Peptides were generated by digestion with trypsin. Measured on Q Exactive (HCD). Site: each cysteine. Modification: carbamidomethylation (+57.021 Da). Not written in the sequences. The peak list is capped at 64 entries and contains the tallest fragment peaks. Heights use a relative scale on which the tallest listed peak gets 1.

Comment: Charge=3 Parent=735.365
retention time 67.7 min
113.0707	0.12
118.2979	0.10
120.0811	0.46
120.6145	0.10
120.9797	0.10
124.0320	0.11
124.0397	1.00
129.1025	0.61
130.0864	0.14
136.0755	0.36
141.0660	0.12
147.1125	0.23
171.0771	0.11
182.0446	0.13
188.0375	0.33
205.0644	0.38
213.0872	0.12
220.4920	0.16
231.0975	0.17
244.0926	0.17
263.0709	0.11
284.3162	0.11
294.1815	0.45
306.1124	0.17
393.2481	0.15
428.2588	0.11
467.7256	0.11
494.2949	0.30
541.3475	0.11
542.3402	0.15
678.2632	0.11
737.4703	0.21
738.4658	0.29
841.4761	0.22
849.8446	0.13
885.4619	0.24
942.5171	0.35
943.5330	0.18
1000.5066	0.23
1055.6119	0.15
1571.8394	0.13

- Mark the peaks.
  147.11 y_1 +K
294.18 y_2 +F
393.25 y_3 +V
494.29 y_4 +T
841.48 y_7 +SFI
942.52 y_8 +T
1055.61 y_9 +L
885.46 y_15^2
1000.51 y_17^2 +TE
205.06 b_2 +GM(ox)
306.11 b_3 +T
129.10 y_1-H2O
130.09 y_1-NH3
141.07 b_2-CH4SO
120.08 F immonium

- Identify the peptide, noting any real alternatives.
  #1 GM(ox)TENEVEDKLTSFITVFK, near certain, 99%

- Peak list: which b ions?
  b2 and b3.

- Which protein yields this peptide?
  Cullin-2 (Cul2, Q9D4H8), residues 405 to 423.